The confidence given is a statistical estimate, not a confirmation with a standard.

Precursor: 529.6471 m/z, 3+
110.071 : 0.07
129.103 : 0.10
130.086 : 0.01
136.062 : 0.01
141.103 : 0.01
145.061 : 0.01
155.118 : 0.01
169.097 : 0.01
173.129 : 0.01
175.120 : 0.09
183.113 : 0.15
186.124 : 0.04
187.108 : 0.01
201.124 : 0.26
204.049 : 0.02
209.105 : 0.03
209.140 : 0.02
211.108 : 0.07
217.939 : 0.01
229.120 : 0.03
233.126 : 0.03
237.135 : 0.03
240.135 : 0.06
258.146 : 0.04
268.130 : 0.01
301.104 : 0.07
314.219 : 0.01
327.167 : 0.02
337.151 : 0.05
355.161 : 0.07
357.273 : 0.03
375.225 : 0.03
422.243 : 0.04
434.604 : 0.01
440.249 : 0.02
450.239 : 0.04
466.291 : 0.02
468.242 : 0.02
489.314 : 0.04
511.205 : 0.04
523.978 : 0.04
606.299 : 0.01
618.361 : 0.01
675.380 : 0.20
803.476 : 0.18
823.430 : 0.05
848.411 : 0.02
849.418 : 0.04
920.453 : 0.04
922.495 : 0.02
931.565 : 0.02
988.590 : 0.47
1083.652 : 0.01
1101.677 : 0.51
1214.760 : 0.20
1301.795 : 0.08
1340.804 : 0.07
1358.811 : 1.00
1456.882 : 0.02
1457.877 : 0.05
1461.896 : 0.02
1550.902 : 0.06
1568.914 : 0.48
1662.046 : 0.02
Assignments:
  175.120 y1+
  489.314 y4+
  618.361 y5+
  675.380 y6+
  803.476 y7+
  931.565 y8+
  466.291 y8++
  988.590 y9+
  1101.677 y10+
  1214.760 y11+
  1301.795 y12+
  434.604 y12+++
  1358.811 y13+
  1457.877 y14+
  229.120 b2+
  1083.652 y10-H2O+
  1340.804 y13-H2O+
  211.108 b2-H2O+
  268.130 b3-H2O+
  355.161 b4-H2O+
  468.242 b5-H2O+
  201.124 a2+
  258.146 a3+
  523.978 precursor-NH3+++
  145.061 int. GS
  169.097 int. SV-H2O
  186.124 int. GK
  187.108 int. SV
  314.219 int. GKK
Rank 1: EVGSIIGKKGESVKR [almost certain, 99%]
Modifications: none; Monoisotopic mass: 1585.9152 Da; Share of listed intensity explained: 68%; Bonds covered: 12 of 14; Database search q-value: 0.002; Protein match: Poly(rC)-binding protein 1 (PCBP1, Q15365); Taxon: Homo sapiens; Precursor neutral mass: 1585.919 Da

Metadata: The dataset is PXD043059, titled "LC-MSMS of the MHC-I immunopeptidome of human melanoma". The sample derives from Homo sapiens. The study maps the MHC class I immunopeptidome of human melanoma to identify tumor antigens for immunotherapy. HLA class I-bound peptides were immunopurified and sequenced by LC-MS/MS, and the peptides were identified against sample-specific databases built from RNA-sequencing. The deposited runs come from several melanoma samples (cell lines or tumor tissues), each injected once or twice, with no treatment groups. The sample: extract: MHC class I immunoprecipitated peptides. Protease: none. Acquired on orbitrap.